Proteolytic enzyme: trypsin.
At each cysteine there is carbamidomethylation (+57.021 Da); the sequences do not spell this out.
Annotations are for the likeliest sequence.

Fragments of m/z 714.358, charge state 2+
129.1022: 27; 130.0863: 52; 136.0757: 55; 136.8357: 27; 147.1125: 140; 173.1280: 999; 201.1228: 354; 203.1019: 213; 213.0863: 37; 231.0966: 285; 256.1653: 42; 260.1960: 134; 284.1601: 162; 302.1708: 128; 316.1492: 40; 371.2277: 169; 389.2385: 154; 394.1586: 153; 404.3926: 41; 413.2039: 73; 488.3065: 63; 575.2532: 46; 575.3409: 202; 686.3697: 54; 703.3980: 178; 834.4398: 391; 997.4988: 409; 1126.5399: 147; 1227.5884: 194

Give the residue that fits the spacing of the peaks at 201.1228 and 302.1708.
The two peaks differ by 101.0480; this matches threonine (T), residue mass 101.0477.

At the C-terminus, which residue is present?
The residue is lysine (K).

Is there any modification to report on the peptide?
Modifications to report: none.

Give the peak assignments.
y1 +K at 147.1125, y2 +L at 260.1960, y3 +E at 389.2385, y4 +V at 488.3065, y5 +S at 575.3409, y6 +Q at 703.3980, y7 +M at 834.4398, y8 +Y at 997.4988, y9 +E at 1126.5399, y10 +T at 1227.5884, b2 +SL at 201.1228, b3 +T at 302.1708, y1-H2O at 129.1022, y1-NH3 at 130.0863, y3-H2O at 371.2277, y6-NH3 at 686.3697, b3-H2O at 284.1601, b4-H2O at 413.2039, a2 at 173.1280, TE-CO internal at 203.1019, TE-H2O internal at 213.0863, TE internal at 231.0966, SVE internal at 316.1492, TEY internal at 394.1586, imm(Y) at 136.0757

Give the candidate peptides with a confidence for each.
{"SLTEYMQSVELK": "99%"}

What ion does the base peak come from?
For m/z 173.1280, the assignment is a2: the first 2 residues (SL), charge 1+, minus CO.

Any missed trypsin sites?
Zero missed sites.

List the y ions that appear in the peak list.
y1, y2, y3, y4, y5, y6, y7, y8, y9 and y10.